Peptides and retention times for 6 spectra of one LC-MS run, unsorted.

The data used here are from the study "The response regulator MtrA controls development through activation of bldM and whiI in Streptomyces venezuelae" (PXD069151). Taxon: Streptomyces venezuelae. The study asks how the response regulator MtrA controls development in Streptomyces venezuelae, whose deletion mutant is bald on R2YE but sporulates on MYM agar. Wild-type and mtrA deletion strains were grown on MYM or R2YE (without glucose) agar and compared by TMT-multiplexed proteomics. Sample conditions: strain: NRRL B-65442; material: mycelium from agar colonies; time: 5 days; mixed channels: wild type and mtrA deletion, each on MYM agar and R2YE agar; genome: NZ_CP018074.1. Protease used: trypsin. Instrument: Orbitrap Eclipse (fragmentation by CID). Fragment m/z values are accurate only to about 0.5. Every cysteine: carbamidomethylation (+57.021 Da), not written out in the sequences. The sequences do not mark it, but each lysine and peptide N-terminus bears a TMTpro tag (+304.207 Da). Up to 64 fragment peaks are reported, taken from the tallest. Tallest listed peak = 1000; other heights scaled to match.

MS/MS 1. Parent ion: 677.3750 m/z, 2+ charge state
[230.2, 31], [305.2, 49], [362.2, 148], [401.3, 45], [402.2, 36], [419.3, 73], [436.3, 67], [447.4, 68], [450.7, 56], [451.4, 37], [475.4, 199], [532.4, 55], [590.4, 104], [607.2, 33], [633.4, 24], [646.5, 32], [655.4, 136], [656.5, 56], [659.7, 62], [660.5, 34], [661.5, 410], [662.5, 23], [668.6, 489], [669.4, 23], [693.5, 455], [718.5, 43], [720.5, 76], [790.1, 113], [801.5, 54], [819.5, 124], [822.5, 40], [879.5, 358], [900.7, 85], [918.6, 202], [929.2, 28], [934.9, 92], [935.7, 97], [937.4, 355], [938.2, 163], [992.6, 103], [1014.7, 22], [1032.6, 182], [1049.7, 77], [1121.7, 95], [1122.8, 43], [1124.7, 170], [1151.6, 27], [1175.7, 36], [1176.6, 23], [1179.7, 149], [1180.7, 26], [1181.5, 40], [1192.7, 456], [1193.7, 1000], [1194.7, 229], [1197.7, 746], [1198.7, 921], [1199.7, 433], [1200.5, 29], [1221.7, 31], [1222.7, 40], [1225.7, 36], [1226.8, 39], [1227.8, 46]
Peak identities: 436.3 -> y3 +NFR | 693.5 -> y6 +GTV | 822.5 -> y7 +E | 879.5 -> y8 +G | 992.6 -> y9 +I | 362.2 -> b1 +G | 475.4 -> b2 +I | 532.4 -> b3 +G | 661.5 -> b4 +E | 718.5 -> b5 +G | 819.5 -> b6 +T | 918.6 -> b7 +V | 1032.6 -> b8 +N | 1179.7 -> b9 +F | 305.2 -> y2-NH3 | 419.3 -> y3-NH3 | 801.5 -> b6-H2O | 1014.7 -> b8-H2O | 447.4 -> a2 | 633.4 -> a4 | 668.6 -> prec-H2O^2 | 662.5 -> b4 13C | 1180.7 -> b9 13C
Putative peptide: GIGEGTVNFR (firm)
Elution time: 57.7 minutes

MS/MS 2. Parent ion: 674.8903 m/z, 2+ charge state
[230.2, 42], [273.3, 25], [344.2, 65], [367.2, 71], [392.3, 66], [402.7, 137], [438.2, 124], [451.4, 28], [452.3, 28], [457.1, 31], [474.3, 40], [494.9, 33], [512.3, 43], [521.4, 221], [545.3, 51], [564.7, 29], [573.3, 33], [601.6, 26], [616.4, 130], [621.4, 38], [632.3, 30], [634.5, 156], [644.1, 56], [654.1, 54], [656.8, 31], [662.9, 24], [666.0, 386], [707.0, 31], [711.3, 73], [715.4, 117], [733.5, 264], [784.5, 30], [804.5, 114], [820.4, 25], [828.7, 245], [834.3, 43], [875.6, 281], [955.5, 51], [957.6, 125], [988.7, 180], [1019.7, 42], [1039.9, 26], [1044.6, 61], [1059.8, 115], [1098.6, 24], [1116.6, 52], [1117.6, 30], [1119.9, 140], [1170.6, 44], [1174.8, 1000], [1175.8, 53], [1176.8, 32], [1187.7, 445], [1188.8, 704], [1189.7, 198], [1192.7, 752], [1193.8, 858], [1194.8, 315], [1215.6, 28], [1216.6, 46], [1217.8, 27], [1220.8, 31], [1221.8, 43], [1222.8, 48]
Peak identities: 474.3 -> y4 | 545.3 -> y5 +A | 828.7 -> y8 +LVA | 957.6 -> y9 +E | 392.3 -> b1 +S | 521.4 -> b2 +E | 634.5 -> b3 +L | 733.5 -> b4 +V | 804.5 -> b5 +A | 875.6 -> b6 +A | 988.7 -> b7 +L | 1059.8 -> b8 +A | 1174.8 -> b9 +D | 344.2 -> y3-NH3 | 616.4 -> y6 or b3-H2O | 715.4 -> y7 or b4-H2O | 666.0 -> prec-H2O^2 | 1175.8 -> b9 13C
Putative peptide: SELVAALADR (firm)
Elution time: 69.4 minutes

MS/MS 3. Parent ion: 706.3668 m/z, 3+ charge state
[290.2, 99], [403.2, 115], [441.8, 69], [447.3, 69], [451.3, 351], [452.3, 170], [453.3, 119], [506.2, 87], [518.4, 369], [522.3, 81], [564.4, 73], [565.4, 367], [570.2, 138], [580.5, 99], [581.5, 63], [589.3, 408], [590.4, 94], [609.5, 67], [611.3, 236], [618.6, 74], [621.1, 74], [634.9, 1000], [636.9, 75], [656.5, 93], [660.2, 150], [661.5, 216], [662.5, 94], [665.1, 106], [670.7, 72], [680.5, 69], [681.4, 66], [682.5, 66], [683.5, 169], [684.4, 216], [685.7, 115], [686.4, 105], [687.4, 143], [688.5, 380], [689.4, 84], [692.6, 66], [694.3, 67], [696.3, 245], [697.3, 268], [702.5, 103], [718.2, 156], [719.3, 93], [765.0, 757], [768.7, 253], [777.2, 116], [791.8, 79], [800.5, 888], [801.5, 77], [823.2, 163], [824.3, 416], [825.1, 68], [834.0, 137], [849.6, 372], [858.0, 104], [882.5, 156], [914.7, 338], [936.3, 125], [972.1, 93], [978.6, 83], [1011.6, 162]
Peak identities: 290.2 -> y2 +DR | 403.2 -> y3 +L | 518.4 -> y4 +D | 589.3 -> y5 +A | 702.5 -> y6 +L | 849.6 -> y7 +F | 978.6 -> y8 +E | 618.6 -> y10^2 +EQ | 777.2 -> y13^2 +PGY | 565.4 -> b2 +FL | 882.5 -> b5 +PGY | 441.8 -> b5^2 | 1011.6 -> b6 +E | 634.9 -> b8^2 +QE | 765.0 -> b10^2 +FL | 800.5 -> b11^2 +A | 858.0 -> b12^2 +D | 914.7 -> b13^2 +L | 972.1 -> b14^2 +D | 684.4 -> y6-H2O | 609.5 -> y10-H2O^2 | 590.4 -> y5 13C
Putative peptide: FLPGYEQEFLADLDR (firm)
Elution time: 98.3 minutes

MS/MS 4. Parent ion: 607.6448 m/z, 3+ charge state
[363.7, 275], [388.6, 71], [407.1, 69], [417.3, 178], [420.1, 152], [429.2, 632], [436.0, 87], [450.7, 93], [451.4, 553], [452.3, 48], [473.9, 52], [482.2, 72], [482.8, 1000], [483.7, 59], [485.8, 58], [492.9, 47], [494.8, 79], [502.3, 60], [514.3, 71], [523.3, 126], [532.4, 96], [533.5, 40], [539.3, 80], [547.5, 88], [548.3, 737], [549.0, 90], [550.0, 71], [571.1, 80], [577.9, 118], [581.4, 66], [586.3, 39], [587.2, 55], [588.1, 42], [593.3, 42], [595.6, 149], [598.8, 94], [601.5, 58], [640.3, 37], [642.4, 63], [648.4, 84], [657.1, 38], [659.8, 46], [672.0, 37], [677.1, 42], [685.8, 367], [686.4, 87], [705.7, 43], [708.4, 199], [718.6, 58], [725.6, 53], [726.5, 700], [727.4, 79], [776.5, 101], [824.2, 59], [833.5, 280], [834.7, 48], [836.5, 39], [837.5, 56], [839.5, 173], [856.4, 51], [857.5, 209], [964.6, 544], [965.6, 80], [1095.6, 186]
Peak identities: 451.4 -> y1 +K | 726.5 -> y3 +DC | 363.7 -> y3^2 | 857.5 -> y4 +M | 429.2 -> y4^2 | 494.8 -> y5^2 +M | 523.3 -> y6^2 +G | 547.5 -> b2 +EL | 648.4 -> b3 +T | 776.5 -> b5 +GA | 833.5 -> b6 +G | 417.3 -> b6^2 | 964.6 -> b7 +M | 482.8 -> b7^2 | 1095.6 -> b8 +M | 548.3 -> b8^2 | 685.8 -> b10^2 +DC | 708.4 -> y3-H2O | 839.5 -> y4-H2O | 473.9 -> b7-H2O^2 | 539.3 -> b8-H2O^2 | 452.3 -> y1 13C | 727.4 -> y3 13C | 834.7 -> b6 13C | 965.6 -> b7 13C
Putative peptide: ELTGAGMMDCK (firm)
Elution time: 62.3 minutes

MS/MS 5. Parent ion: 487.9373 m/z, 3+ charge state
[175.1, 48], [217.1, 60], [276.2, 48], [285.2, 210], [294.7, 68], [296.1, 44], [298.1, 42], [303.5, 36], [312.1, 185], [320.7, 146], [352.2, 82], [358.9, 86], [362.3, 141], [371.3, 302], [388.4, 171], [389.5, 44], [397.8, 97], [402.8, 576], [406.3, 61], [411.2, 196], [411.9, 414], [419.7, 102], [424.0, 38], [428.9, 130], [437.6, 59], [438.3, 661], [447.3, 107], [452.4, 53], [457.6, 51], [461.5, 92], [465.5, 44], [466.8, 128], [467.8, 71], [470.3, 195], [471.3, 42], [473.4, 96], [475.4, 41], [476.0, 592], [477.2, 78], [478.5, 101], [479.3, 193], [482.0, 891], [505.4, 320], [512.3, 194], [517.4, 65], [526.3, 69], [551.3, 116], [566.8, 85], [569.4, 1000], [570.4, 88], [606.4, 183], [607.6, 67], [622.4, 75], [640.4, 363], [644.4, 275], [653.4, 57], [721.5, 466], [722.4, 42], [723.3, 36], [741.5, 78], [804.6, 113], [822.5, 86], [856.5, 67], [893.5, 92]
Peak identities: 175.1 -> y1 +R | 411.2 -> y3 +VH | 512.3 -> y4 +T | 569.4 -> y5 +G | 285.2 -> y5^2 | 640.4 -> y6 +A | 320.7 -> y6^2 | 741.5 -> y7 +T | 371.3 -> y7^2 | 856.5 -> y8 +D | 428.9 -> y8^2 | 479.3 -> y9^2 +T | 406.3 -> b1 +T | 505.4 -> b2 +V | 606.4 -> b3 +T | 721.5 -> b4 +D | 822.5 -> b5 +T | 411.9 -> b5^2 | 893.5 -> b6 +A | 447.3 -> b6^2 | 476.0 -> b7^2 +G | 526.3 -> b8^2 +T | 644.4 -> b10^2 +VH | 551.3 -> y5-H2O | 622.4 -> y6-H2O | 362.3 -> y7-H2O^2 | 419.7 -> y8-H2O^2 | 470.3 -> y9-H2O^2 | 402.8 -> b5-H2O^2 | 438.3 -> b6-H2O^2 | 466.8 -> b7-H2O^2 | 517.4 -> b8-H2O^2 | 482.0 -> prec-H2O^3 | 570.4 -> y5 13C | 607.6 -> b3 13C | 722.4 -> b4 13C
Putative peptide: TVTDTAGTVHR (firm)
Elution time: 35.6 minutes

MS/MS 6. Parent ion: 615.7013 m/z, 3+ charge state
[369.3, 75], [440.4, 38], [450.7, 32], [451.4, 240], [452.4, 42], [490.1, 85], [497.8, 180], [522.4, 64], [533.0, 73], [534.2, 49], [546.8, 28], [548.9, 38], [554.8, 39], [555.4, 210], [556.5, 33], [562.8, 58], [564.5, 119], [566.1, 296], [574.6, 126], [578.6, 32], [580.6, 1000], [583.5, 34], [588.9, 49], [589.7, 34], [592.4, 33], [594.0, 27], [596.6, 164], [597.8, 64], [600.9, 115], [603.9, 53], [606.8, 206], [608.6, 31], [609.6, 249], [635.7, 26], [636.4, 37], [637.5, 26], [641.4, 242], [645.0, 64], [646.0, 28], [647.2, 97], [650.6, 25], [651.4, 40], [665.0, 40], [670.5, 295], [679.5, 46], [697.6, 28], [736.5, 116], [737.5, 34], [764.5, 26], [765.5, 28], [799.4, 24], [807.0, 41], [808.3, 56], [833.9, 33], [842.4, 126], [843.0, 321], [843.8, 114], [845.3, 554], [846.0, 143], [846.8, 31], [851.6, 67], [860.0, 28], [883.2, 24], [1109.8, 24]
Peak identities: 451.4 -> y1 +K | 564.5 -> y2 +L | 679.5 -> y3 +D | 736.5 -> y4 +G | 497.8 -> b4^2 | 1109.8 -> b5 +D | 641.4 -> b7^2 +GD | 452.4 -> y1 13C
Putative peptide: KAADDGDLK (firm)
Elution time: 49.8 minutes